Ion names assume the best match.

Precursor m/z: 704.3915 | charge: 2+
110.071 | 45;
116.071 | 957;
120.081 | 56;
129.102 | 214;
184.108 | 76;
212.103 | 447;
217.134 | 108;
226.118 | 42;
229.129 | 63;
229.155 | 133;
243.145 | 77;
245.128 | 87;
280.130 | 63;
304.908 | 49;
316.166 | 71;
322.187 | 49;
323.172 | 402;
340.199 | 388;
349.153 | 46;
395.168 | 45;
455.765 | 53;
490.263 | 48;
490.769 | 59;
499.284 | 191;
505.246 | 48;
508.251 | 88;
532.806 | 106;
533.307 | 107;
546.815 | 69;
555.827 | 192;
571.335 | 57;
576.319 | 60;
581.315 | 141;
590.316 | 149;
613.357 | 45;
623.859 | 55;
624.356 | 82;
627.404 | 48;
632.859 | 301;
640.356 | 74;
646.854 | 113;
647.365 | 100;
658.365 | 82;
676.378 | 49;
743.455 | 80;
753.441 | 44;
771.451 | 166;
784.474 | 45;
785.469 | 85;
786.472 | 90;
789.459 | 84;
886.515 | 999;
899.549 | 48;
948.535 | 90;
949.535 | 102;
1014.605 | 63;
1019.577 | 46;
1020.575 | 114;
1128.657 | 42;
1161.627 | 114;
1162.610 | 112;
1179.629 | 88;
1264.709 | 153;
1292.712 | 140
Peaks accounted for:
116.071: y1
120.081: imm F
184.108: internal PN-28
212.103: internal PN
229.155: y2
243.145: internal NK
280.130: b3
340.199: internal PNK
490.263: b9^2
505.246: b5-17
555.827: y10-18^2
571.335: internal PGRFL
581.315: b11-18^2
590.316: b11^2
613.357: y11^2
640.356: y12-17^2
646.854: b12^2
658.365: internal PGRFLS
771.451: y7-18
789.459: y7
886.515: y8
1014.605: y9
1128.657: y10
1161.627: b11-18
1162.610: b11-17
1179.629: b11
1264.709: a12
1292.712: b12
Proposed peptide: [Gln->pyro-Glu]-QAPNKPGRFLSLP
Confidence in the match: 0.99
Theoretical neutral mass: 1406.7670 Da; Mass error: +1.0 ppm; Bonds covered: 8 of 12; Source protein: C-type lectin domain-containing protein (HERILL_LOCUS3138, A0A7R8UFM1); Protein positions: 95-107; Observed mass: 1406.768 Da; Residues whose order the peaks leave open: Q1-A2, G7-F9, L10-S11

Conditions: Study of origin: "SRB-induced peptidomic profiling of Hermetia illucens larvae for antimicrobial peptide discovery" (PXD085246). Sample source (organism): Hermetia illucens. Recorded for this sample: material: whole larvae; time: fifth-instar larvae, 24 h after challenge; treatment: untreated control; extract: 8 M urea lysate, ultrafiltration filtrate (peptides). Measurement was carried out with no protease digestion. How were the spectra acquired? On Q Exactive HF-X, using HCD.